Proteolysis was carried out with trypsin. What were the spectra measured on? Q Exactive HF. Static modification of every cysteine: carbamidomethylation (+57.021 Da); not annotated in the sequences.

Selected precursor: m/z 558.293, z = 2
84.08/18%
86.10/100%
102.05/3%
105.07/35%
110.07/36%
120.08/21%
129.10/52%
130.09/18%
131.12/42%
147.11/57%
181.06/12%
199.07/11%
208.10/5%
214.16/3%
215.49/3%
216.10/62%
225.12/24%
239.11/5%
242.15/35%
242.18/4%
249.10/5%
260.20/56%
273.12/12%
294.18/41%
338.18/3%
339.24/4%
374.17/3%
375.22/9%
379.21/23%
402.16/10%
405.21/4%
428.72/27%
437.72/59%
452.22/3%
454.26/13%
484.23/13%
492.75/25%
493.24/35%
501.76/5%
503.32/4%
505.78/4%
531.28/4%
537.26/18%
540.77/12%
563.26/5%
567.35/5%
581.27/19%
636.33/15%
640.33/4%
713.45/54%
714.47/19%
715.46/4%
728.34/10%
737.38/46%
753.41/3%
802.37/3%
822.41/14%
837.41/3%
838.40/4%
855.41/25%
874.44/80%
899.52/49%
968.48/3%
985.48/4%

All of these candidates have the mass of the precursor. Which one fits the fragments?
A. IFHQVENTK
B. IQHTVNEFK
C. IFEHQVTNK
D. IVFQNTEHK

Best fit: B
b and y ions matched in the spectrum: 2 for A, 11 for B, 2 for C and 3 for D.

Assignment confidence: 0.99
Identified fragments: 84.08 -> K-NH3 immonium | 86.10 -> L/I immonium | 102.05 -> E immonium | 110.07 -> H immonium | 120.08 -> F immonium | 129.10 -> y(1)-H2O | 130.09 -> y(1)-NH3 | 147.11 -> y(1) | 214.16 -> a(2) | 225.12 -> b(2)-NH3 | 239.11 -> internal HT | 242.15 -> b(2) | 294.18 -> y(2) | 338.18 -> b(6)-H2O++ | 379.21 -> b(3) | 405.21 -> y(3)-H2O | 428.72 -> y(7)-H2O++ | 437.72 -> y(7)++ | 452.22 -> internal HTVN | 492.75 -> y(8)-H2O++ | 493.24 -> y(8)-NH3++ | 501.76 -> y(8)++ | 537.26 -> y(4) | 636.33 -> y(5) | 737.38 -> y(6) | 822.41 -> b(7) | 874.44 -> y(7) | 985.48 -> y(8)-NH3
Likely co-fragmented peptide: SQGEPIKDLK (2+, m/z 557.81): 216.10 -> b(2) | 260.20 -> y(2) | 273.12 -> b(3) | 375.22 -> y(3) | 402.16 -> b(4) | 503.32 -> y(4) | 713.45 -> y(6) | 855.41 -> b(8) | 899.52 -> y(8)